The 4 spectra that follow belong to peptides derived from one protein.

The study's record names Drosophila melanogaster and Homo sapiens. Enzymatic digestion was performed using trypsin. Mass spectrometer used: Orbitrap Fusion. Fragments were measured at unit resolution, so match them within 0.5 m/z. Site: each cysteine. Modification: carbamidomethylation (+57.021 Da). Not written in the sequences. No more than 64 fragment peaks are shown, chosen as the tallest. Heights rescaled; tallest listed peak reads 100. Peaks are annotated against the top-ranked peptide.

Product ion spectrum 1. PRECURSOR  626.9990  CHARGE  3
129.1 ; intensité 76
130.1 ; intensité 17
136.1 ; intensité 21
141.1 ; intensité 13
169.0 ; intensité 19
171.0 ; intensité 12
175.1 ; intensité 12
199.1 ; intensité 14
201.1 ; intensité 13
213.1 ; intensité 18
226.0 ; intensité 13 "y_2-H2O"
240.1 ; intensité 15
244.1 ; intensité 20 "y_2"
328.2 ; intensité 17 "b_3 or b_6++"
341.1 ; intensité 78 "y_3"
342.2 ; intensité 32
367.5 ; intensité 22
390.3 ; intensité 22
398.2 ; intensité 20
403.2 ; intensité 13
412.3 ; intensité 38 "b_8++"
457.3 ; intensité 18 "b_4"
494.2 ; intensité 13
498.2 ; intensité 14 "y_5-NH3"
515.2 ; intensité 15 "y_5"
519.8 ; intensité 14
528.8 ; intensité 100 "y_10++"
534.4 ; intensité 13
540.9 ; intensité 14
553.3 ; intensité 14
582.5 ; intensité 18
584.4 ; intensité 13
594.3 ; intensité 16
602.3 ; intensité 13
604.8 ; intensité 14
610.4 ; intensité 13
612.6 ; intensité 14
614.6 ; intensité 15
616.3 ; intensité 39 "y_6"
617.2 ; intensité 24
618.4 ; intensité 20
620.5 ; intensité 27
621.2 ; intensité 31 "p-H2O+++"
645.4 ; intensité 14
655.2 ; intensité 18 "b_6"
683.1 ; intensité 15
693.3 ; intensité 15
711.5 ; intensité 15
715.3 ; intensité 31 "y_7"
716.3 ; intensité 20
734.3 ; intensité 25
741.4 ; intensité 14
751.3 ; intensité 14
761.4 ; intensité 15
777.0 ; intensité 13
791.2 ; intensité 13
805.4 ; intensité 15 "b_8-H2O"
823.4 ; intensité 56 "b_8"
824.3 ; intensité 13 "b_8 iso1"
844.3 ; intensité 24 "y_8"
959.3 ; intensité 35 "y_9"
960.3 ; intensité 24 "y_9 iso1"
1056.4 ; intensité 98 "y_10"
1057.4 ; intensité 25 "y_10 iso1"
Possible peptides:
  AKKEPTPAPDEVTSSPPK: very high

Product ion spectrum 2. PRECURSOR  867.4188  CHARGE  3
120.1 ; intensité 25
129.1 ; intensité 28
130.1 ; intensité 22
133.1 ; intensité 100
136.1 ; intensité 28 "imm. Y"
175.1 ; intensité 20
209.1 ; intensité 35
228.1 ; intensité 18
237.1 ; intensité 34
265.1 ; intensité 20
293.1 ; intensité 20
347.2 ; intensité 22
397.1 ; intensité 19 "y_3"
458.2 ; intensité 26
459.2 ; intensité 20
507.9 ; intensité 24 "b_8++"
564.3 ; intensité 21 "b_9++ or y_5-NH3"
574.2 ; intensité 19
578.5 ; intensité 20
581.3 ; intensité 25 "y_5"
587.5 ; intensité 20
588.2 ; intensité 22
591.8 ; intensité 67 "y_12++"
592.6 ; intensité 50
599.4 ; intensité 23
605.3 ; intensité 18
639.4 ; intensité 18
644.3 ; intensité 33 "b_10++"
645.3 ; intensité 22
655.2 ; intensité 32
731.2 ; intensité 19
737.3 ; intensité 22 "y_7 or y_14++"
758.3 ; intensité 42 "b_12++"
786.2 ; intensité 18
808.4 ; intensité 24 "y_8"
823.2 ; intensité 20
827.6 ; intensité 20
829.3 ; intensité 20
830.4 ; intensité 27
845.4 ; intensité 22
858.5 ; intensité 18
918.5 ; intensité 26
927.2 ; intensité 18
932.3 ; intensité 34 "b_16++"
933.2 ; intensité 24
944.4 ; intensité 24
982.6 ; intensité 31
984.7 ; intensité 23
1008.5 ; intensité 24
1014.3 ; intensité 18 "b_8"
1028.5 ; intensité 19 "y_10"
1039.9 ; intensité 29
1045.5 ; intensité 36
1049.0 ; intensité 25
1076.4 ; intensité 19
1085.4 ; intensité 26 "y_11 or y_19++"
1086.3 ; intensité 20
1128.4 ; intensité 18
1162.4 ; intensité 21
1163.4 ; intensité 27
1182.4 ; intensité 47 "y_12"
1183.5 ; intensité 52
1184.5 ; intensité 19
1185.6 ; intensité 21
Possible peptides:
  LPGYHPYWLCMPGGYAGVAIYSK: very high

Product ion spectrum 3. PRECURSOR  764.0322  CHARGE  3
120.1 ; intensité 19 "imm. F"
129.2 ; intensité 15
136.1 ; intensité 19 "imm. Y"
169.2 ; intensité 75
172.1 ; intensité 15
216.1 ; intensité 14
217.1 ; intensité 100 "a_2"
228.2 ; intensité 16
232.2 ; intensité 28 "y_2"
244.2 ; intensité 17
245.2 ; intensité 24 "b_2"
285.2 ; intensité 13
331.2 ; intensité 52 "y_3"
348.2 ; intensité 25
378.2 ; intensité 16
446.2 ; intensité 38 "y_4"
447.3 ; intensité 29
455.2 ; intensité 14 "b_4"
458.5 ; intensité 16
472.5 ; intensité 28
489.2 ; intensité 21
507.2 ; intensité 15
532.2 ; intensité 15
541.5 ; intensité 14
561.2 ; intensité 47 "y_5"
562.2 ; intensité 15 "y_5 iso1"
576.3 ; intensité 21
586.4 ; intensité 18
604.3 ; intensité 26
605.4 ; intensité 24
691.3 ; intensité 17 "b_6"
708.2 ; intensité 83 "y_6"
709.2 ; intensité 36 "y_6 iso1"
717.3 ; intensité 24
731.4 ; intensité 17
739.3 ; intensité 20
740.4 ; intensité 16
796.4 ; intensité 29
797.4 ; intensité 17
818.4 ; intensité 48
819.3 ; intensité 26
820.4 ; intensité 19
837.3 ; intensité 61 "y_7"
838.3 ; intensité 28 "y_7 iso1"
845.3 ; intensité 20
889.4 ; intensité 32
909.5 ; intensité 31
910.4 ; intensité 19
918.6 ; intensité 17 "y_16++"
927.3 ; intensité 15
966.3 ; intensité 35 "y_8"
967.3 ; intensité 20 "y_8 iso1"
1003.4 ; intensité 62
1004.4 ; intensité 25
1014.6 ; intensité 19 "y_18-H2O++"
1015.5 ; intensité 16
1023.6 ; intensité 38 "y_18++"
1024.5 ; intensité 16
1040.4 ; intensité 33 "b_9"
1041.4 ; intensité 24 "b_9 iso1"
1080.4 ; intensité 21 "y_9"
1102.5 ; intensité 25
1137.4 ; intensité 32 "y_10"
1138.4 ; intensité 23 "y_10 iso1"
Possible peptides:
  IMPIHVEYGIGNEEFDDVGR: very high

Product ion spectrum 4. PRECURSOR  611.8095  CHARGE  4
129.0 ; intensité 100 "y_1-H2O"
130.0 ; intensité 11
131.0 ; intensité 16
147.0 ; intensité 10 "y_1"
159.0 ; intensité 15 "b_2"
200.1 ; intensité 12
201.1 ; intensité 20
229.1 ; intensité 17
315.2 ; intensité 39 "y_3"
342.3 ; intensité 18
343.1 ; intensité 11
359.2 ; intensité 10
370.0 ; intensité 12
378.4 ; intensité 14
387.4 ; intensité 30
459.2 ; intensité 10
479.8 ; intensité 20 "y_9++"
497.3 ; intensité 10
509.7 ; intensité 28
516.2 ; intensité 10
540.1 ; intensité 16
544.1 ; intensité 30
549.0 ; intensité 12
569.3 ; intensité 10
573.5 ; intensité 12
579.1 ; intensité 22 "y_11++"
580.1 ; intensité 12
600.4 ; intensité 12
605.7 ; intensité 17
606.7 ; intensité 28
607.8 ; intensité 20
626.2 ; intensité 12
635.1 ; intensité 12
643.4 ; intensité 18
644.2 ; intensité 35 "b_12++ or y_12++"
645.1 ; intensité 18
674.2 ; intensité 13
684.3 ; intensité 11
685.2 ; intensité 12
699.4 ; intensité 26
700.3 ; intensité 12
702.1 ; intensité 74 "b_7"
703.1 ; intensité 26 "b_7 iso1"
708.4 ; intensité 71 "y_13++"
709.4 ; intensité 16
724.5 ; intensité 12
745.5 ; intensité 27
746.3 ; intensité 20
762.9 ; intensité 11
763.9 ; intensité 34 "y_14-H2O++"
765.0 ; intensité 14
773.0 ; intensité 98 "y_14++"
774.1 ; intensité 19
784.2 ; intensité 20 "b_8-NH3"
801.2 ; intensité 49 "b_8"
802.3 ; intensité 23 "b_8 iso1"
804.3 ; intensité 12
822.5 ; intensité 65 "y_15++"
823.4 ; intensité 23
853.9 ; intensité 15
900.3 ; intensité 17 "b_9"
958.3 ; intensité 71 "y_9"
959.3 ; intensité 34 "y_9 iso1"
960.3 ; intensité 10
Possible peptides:
  SADKENGVVEEEAKPSTETKPAK: very high

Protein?
Recombination repair protein 1 (Rrp1, P27864, Drosophila melanogaster).

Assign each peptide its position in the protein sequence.
AKKEPTPAPDEVTSSPPK (128-145), SADKENGVVEEEAKPSTETKPAK (327-349), LPGYHPYWLCMPGGYAGVAIYSK (476-498), IMPIHVEYGIGNEEFDDVGR (499-518).

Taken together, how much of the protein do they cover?
84 of 679 residues, which is 12%.